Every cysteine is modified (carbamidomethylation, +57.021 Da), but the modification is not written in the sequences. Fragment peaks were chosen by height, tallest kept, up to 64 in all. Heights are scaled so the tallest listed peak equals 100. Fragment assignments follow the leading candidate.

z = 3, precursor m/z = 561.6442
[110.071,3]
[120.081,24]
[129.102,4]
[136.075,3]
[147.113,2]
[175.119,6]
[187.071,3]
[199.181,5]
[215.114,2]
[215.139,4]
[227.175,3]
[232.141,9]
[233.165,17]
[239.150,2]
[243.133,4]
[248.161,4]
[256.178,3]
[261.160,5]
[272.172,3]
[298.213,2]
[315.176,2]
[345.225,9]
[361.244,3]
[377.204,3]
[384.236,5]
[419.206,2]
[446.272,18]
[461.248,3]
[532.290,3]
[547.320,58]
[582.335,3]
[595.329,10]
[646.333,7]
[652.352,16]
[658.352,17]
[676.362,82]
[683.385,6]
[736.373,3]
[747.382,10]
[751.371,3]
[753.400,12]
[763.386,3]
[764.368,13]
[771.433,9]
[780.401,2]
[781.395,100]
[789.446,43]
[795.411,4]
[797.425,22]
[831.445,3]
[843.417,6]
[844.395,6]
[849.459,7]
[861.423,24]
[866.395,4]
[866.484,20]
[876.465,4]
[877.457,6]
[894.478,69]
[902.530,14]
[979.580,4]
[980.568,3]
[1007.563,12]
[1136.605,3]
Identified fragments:
mz,ion
175.119,y1
232.141,y2
345.225,y3
446.272,y4
547.320,y5
676.362,y6
789.446,y7
902.530,y8
256.178,b2
384.236,b3
595.329,b5
652.352,b6
781.395,b7
894.478,b8
1007.563,b9
1136.605,b10
215.114,y2-NH3
658.352,y6-H2O
771.433,y7-H2O
239.150,b2-NH3
120.081,b2-NH3²⁺
763.386,b7-H2O
764.368,b7-NH3
876.465,b8-H2O
877.457,b8-NH3
753.400,a7
866.484,a8
187.071,internal GE
199.181,internal LL-CO
215.139,internal TI
227.175,internal LL
243.133,internal EL
Possible peptides:
1) VRQPNGELLETTIGR	firm, 99%
Mods: none; Cleavages seen: 12 of 14; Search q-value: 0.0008; Measured neutral mass: 1681.911 Da

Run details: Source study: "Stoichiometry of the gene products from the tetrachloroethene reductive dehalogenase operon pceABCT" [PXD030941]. Cell-free extracts and soluble and membrane fractions from cultures grown on H2 with tetrachloroethene were analysed by discovery shotgun proteomics. These runs guided peptide selection for a targeted, heavy-peptide quantification. Protease for the digest: trypsin. Instrument: Orbitrap Exploris 480.